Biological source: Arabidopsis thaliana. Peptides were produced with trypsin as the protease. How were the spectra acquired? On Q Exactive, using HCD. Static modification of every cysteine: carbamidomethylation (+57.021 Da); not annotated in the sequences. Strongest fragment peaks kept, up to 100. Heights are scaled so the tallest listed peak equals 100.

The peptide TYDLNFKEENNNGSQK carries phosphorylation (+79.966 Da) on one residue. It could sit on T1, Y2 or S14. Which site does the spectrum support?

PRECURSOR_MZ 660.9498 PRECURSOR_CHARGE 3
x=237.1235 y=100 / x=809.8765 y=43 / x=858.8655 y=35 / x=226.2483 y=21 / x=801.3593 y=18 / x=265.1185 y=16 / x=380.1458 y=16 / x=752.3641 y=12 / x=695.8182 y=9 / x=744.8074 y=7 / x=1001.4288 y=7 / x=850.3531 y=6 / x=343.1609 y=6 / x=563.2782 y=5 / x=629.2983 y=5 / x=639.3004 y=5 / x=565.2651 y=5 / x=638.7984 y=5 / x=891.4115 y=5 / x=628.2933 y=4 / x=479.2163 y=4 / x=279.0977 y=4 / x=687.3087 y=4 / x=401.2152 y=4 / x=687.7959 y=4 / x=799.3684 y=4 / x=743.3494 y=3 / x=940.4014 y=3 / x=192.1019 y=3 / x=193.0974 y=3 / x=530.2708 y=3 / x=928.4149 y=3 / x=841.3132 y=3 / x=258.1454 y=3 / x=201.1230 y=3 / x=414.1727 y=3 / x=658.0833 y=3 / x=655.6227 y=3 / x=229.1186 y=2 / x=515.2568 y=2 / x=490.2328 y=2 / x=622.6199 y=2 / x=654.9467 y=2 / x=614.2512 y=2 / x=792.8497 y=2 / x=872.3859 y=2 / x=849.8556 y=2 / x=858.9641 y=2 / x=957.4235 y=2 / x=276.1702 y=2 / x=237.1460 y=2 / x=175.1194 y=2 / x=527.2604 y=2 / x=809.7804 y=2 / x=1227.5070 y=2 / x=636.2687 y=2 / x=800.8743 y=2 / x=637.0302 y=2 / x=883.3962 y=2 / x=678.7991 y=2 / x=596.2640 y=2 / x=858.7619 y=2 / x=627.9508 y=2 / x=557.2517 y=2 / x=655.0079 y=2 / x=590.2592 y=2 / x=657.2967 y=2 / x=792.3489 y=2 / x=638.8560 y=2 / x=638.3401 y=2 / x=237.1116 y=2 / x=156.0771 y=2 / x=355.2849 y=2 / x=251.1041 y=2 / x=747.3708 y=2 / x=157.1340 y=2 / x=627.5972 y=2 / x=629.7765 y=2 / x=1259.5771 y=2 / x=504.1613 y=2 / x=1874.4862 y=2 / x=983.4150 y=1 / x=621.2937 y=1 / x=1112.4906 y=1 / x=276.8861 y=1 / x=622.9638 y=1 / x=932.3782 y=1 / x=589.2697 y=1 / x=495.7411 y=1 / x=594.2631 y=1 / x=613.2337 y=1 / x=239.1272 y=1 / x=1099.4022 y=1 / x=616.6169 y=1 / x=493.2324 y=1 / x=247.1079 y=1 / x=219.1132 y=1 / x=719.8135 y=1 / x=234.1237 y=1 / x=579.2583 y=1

With the modification on S14 there is a fit to b2 at 265.1185, y13 2+ at 801.3593 and y14 2+ at 858.8655; with it on Y2 there is not. The signal assigned to b2 at 265.1185, y13 2+ at 801.3593 and y14 2+ at 858.8655 is compatible with S14 and not with T1. The modification sits at S14, so the peptide is TYDLNFKEENNNGS[Phospho]QK.

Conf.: 99%
Fragment annotation:
ion	m/z
y5	613.2337
y7	841.3132
y9	1099.4022
y10	1227.5070
y10 2+	614.2512
y11 2+	687.7959
y12 2+	744.8074
y13 2+	801.3593
y14 2+	858.8655
y15 2+	940.4014
b2	265.1185
b3	380.1458
b4	493.2324
y2-NH3	258.1454
y4-H3PO4	401.2152
y5-H3PO4	515.2568
y6-H3PO4	629.2983
y7-H3PO4	743.3494
y8-H3PO4	872.3859
y9-H3PO4	1001.4288
y10-H3PO4 2+	565.2651
y11-H3PO4 2+	638.7984
y12-H3PO4 2+	695.8182
y13-H3PO4 2+	752.3641
y13-H2O 2+	792.3489
y13-NH3 2+	792.8497
y14-H3PO4 2+	809.8765
y14-H2O 2+	849.8556
y14-NH3 2+	850.3531
y15-H3PO4 2+	891.4115
b2-H2O	247.1079
b5-H2O	589.2697
a2	237.1235
precursor-H3PO4 3+	628.2933
precursor-H2O 3+	654.9467
int(DL-CO)	201.1230
int(DL)	229.1186
int(YD-CO)	251.1041
int(FK)	276.1702
int(YD)	279.0977
int(DLN)	343.1609
int(DLNF)	490.2328
y11-H3PO4 2+ iso1	639.3004